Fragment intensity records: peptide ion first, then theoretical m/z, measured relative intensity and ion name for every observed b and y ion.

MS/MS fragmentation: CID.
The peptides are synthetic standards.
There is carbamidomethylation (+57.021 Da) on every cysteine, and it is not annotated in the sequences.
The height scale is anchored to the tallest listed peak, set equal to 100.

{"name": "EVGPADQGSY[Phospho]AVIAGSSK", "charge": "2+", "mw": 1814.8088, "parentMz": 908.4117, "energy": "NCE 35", "mz_array": [1587.705, 1438.625, 1433.631, 1367.588, 1362.594, 1254.504, 1247.567, 1155.435, 1119.508, 1084.398, 1062.487, 975.455, 843.890, 841.369, 794.356, 765.845, 754.337, 732.425, 697.315, 681.800, 661.388, 624.287, 569.257, 562.320, 449.235, 378.198, 321.177], "intensity_array": [1, 5, 1, 8, 16, 8, 2, 2, 44, 1, 6, 5, 7, 2, 100, 38, 1, 10, 3, 2, 8, 2, 3, 28, 28, 11, 2], "assignment": ["y16", "b14", "y14", "b13", "y13", "b12", "y12", "b11", "y11", "b10", "y10", "y9", "y17(2+)", "b9", "y16(2+)", "y15(2+)", "b8", "y8", "b7", "y13(2+)", "y7", "y12(2+)", "b6", "y6", "y5", "y4", "y3"]}

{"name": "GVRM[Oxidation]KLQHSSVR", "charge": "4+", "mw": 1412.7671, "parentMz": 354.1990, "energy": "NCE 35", "mz_array": [483.769, 460.234, 452.922, 448.251, 419.900, 413.730, 361.219, 322.848, 318.854, 313.198, 294.668, 277.162, 276.156, 274.187, 224.629, 175.119], "intensity_array": [94, 6, 19, 50, 44, 62, 38, 75, 19, 81, 12, 12, 100, 56, 19, 12], "assignment": ["b8(2+)", "b4", "y11(3+)", "y4", "y10(3+)", "y7(2+)", "y3", "b8(3+)", "y8(3+)", "b3", "b5(2+)", "b7(3+)", "y7(3+)", "y2", "y4(2+)", "y1"]}

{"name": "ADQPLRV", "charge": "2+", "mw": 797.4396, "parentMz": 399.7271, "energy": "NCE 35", "mz_array": [681.368, 612.383, 525.267, 484.324, 412.183, 387.271, 364.208, 341.188, 315.130, 306.695, 274.187, 187.071, 118.086], "intensity_array": [6, 11, 5, 100, 1, 4, 4, 17, 34, 32, 14, 11, 2], "assignment": ["b6", "y5", "b5", "y4", "b4", "y3", "y6(2+)", "b6(2+)", "b3", "y5(2+)", "y2", "b2", "y1"]}

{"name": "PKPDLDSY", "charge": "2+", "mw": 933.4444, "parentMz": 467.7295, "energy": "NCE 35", "mz_array": [837.399, 753.378, 709.304, 666.346, 551.319, 497.224, 438.235, 384.140, 377.193, 333.676, 269.113, 226.155, 182.081], "intensity_array": [7, 49, 100, 61, 20, 4, 12, 8, 37, 8, 55, 51, 50], "assignment": ["y7", "b7", "y6", "b6", "b5", "y4", "b4", "y3", "b7(2+)", "b6(2+)", "y2", "b2", "y1"]}